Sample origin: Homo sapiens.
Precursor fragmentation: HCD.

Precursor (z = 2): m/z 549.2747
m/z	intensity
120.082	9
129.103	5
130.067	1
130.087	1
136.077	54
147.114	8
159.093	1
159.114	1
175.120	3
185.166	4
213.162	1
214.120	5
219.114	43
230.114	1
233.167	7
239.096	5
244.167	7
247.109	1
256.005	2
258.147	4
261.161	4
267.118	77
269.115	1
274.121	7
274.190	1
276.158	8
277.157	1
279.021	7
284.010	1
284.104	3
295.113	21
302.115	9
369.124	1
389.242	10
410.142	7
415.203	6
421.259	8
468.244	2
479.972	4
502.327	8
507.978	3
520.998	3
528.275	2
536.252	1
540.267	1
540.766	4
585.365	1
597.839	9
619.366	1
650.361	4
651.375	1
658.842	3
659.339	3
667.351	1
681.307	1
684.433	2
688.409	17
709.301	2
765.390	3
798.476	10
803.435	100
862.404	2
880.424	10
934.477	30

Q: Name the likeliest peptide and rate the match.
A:
- YMDWILEK [confident, 99%]

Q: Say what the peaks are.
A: 129.103: y1-H2O | 130.087: y1-NH3 | 136.077: Imm-Y | 147.114: y1 | 159.093: Imm-W | 258.147: y2-H2O | 267.118: a2 | 274.121: internal DW-CO | 276.158: y2 | 295.113: b2 | 302.115: internal DW | 389.242: y3 | 410.142: b3 | 415.203: internal DWI | 502.327: y4 | 540.267: precursor-H2O++ | 540.766: precursor-NH3++ | 681.307: a5 | 688.409: y5 | 709.301: b5 | 803.435: y6 | 934.477: y7